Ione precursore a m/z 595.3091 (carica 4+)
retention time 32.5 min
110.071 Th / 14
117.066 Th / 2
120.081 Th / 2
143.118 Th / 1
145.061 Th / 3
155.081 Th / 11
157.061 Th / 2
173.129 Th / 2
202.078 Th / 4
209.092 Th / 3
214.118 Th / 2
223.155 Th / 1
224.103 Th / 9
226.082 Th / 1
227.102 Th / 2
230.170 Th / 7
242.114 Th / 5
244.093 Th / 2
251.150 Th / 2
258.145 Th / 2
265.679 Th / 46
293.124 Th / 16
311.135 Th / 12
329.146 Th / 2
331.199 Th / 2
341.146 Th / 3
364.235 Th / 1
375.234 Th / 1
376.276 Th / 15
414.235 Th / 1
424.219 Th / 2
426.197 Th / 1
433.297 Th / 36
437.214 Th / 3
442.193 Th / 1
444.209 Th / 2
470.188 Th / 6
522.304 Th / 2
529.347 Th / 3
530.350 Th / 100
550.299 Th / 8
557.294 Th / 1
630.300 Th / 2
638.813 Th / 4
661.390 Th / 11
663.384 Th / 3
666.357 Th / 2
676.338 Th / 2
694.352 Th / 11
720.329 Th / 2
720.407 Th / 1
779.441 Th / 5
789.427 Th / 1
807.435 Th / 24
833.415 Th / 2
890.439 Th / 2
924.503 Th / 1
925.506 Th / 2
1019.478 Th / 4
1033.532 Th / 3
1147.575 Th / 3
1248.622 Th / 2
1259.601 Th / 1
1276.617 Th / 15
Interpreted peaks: H immonium = 110.071; a2 = 117.066; b2 = 145.061; int(PG) = 155.081; int(PE-H2O) = 209.092; int(IH-CO) = 223.155; int(PGS-H2O) = 224.103; int(EN-H2O) = 226.082; int(PE) = 227.102; cleaved tag = 230.170; int(PGS) = 242.114; int(EN) = 244.093; int(IH) = 251.150; b3 = 258.145; y3^2 = 265.679; int(PGSS) = 329.146; y4^2 = 331.199; int(PEN) = 341.146; int(IHI) = 364.235; y1 = 376.276; b5-H2O = 426.197; y2 = 433.297; int(GEIH) = 437.214; b5 = 444.209; int(PENE) = 470.188; y3 = 530.350; b6 = 557.294; b12-NH3^2 = 630.300; b12^2 = 638.813; y4 = 661.390; a7 = 666.357; b7-H2O = 676.338; b7 = 694.352; a8 = 779.441; b8-H2O = 789.427; b8 = 807.435; b10 = 1033.532; b11 = 1147.575; a12 = 1248.622; b12-NH3 = 1259.601; b12 = 1276.617
Best hit: SGIGEIHIPENEPGSSIMPGK[TMT6plex]
Confidence: confident, 99%
Modifications: a TMT 6/10/11-plex tag on K21; Theoretical neutral mass: 2377.2151 Da; Precursor error: -3.3 ppm; Explained intensity: 83%; Order not shown by the fragments: S1-G2, G4-E5, P9-E10, P13-I17

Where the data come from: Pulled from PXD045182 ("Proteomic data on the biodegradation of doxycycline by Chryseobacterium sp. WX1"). Source species: Chryseobacterium sp. P567. Protein digestion was performed with trypsin. Spectra were acquired by HCD fragmentation; the instrument was Orbitrap Exploris 480.